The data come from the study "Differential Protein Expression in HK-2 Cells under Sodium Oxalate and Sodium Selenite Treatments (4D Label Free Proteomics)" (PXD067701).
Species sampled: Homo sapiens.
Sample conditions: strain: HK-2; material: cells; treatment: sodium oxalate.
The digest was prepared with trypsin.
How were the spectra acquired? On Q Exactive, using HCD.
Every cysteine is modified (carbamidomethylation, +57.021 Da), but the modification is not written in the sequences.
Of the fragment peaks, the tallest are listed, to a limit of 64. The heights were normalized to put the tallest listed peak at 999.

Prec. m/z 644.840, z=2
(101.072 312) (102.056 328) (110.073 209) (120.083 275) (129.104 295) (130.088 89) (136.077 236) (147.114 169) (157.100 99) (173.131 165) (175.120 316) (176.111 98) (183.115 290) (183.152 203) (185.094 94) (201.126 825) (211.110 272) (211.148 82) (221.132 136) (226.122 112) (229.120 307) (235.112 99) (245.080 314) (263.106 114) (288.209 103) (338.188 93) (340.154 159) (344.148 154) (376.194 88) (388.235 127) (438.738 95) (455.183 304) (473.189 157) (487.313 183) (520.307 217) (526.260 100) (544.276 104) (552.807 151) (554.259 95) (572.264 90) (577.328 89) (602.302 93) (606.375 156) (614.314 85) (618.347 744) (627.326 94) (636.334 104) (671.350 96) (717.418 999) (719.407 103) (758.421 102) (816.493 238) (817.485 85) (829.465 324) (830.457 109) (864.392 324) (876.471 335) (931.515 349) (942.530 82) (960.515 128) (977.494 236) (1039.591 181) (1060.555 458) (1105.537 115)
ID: EVEDVVMVNVR
Confidence: 99%
Alternatives: none close
Modifications: none | Explained intensity: 48% | Cleavages seen: 7 of 10 | Protein's organism: Homo sapiens | Cleavage: one end was not made by the enzyme | Order taken from the database: E1-V2, M7-V8, N9-V10
Fragment assignments: a1 (102.056), y1 (175.120), a2 (201.126), b2-18 (211.110), b2 (229.120), int. ED (245.080), b3-18 (340.154), int. VED (344.148), y3 (388.235), b4-18 (455.183), b4 (473.189), b5-18 (554.259), b5 (572.264), y5 (618.347), p-17^2+ (636.334), y6 (717.418), y7 (816.493), y8 (931.515), y9 (1060.555)